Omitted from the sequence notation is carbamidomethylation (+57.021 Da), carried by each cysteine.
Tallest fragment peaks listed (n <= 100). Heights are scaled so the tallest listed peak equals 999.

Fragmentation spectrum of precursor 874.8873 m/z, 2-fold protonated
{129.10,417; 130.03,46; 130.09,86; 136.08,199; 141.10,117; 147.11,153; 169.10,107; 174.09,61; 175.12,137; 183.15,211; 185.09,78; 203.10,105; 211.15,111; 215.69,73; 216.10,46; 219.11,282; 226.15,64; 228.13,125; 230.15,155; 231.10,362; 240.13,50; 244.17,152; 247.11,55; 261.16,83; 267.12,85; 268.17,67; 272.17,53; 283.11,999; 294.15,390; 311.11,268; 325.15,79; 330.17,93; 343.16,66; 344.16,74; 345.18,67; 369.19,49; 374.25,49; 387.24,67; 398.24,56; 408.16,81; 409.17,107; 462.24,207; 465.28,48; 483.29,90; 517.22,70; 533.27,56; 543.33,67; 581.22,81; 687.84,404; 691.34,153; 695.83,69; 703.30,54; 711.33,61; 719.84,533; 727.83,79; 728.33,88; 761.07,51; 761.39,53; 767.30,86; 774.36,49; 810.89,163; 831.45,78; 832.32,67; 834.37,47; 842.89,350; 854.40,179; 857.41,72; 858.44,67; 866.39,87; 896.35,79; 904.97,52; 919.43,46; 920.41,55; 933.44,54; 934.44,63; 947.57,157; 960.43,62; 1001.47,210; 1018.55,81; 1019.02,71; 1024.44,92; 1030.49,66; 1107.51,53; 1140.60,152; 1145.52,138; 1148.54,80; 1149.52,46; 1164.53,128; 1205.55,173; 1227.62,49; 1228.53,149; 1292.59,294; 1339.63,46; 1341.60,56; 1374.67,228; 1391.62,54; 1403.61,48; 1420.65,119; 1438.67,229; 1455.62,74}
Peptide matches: {"M(+15.99)YPLGFKEWGDDM(+15.99)K": 0.99}
Error: +0.8 ppm
Matched intensity: 49%
Cleavages seen: 10 of 13
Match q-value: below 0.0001
Protein match: Alkaline phosphatase (Esi_0016_0048, D7FLI4)
Protein's organism: Ectocarpus siliculosus
Order taken from the database: M1-Y2, G5-F6, G10-D11
Annotated peaks: 147.11 y1 +K, 294.15 y2 +M(+15.99), 409.17 y3 +D, 581.22 y5 +GD, 767.30 y6 +W, 896.35 y7 +E, 1024.44 y8 +K, 1228.53 y10 +GF, 1341.60 y11 +L, 1438.67 y12 +P, 719.84 y12^2+, 311.11 b2 +M(+15.99)Y, 408.16 b3 +P, 1455.62 b12, 129.10 y1-H2O, 130.09 y1-NH3, 230.15 y2-CH4SO, 345.18 y3-CH4SO, 517.22 y5-CH4SO, 703.30 y6-CH4SO, 1107.51 y9-CH4SO, 1164.53 y10-CH4SO, 1374.67 y12-CH4SO, 1420.65 y12-H2O, 687.84 y12-CH4SO^2+, 711.33 y12-NH3^2+, 247.11 b2-CH4SO, 344.16 b3-CH4SO, 1391.62 b12-CH4SO, 283.11 a2, 842.89 p-CH4SO^2+, 268.17 internal-PLG, 543.33 internal-PLGFK, 136.08 immonium Y

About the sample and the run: Species sampled: Ectocarpus siliculosus. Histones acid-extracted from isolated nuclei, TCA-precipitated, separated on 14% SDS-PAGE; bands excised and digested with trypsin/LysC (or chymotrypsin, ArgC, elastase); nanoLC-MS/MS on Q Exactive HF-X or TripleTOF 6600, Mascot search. Recorded for this sample: strain: Ec32; material: histones from isolated nuclei; extract: acid-extracted histones, SDS-PAGE gel band, protease digest. The protein sample was treated with trypsin for digestion. Tandem mass spectra were obtained on Q Exactive HF-X by means of HCD fragmentation.